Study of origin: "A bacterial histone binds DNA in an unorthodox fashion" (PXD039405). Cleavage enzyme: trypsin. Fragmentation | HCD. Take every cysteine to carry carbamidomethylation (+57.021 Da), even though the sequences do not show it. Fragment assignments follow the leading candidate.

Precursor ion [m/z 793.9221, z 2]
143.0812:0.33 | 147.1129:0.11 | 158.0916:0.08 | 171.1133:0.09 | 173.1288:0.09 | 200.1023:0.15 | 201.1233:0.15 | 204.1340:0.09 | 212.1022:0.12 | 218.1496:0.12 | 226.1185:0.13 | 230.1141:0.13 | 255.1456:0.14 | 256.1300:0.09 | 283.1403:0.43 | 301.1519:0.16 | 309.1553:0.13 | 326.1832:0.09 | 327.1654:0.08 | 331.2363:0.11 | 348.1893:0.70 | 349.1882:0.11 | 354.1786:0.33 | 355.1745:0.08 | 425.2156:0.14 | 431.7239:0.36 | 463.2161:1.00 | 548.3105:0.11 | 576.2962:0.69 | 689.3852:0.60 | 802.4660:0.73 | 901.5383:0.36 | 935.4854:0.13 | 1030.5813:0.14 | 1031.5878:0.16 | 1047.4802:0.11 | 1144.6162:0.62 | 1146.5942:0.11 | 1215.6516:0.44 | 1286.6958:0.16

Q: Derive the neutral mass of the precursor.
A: The m/z less the proton mass (1.00728), all multiplied by 2, is 1585.830 Da.

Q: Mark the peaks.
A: 147.1129 -> y1, 204.1340 -> y2, 348.1893 -> y4, 463.2161 -> y5, 576.2962 -> y6, 689.3852 -> y7, 802.4660 -> y8, 901.5383 -> y9, 1030.5813 -> y10, 1144.6162 -> y11, 1215.6516 -> y12, 1286.6958 -> y13, 143.0812 -> b2, 200.1023 -> b3, 301.1519 -> b4, 283.1403 -> b4-H2O, 354.1786 -> b5-H2O, 425.2156 -> b6-H2O, 212.1022 -> AGT-H2O internal, 230.1141 -> AGT internal, 1031.5878 -> y10 iso1

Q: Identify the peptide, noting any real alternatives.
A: AAGTAANEVLLLDGSGK, 0.99

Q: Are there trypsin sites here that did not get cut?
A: None.

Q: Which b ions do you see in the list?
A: b2, b3 and b4.

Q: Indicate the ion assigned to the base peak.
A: m/z 463.2161, ion y5, the last 5 residues (DGSGK), charge 1+.